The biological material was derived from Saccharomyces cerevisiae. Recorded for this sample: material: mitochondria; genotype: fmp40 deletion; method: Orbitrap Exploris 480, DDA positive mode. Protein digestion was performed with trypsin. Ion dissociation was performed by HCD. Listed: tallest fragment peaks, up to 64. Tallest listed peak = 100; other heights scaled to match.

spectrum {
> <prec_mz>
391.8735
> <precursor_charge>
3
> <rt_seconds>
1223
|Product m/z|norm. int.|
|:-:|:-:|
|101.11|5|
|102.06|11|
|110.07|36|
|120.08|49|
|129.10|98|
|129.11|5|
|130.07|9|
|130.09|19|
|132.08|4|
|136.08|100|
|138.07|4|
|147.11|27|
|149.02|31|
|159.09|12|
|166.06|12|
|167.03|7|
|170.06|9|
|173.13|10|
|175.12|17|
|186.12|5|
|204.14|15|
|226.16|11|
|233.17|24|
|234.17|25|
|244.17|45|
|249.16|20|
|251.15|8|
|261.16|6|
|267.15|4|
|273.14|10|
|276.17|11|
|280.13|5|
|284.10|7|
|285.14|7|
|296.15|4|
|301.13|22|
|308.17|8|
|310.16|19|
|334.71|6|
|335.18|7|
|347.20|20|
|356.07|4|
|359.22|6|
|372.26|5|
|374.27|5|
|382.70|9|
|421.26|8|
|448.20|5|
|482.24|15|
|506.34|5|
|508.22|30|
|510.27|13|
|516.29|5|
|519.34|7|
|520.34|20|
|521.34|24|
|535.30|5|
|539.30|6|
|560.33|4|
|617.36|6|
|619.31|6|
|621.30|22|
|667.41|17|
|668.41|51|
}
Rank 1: HLGLNEYATR
Match probability: 98%
Elemental formula: C51H80N16O16
Theoretical neutral mass: 1172.5938 Da
Precursor error: +4.1 ppm
Intensity explained: 25%
Backbone bonds with an ion: 8 of 9
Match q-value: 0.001
Termini: one end was not made by the enzyme
Order not fixed by the main ion series: H1-L2
Marked peaks: Imm-E (102.06), Imm-H (110.07), Imm-R (129.11), Imm-Y (136.08), y1 (175.12), b2 (251.15), y2 (276.17), b3 (308.17), y3 (347.20), b4 (421.26), y4 (510.27), b5 (535.30), y5-H2O (621.30)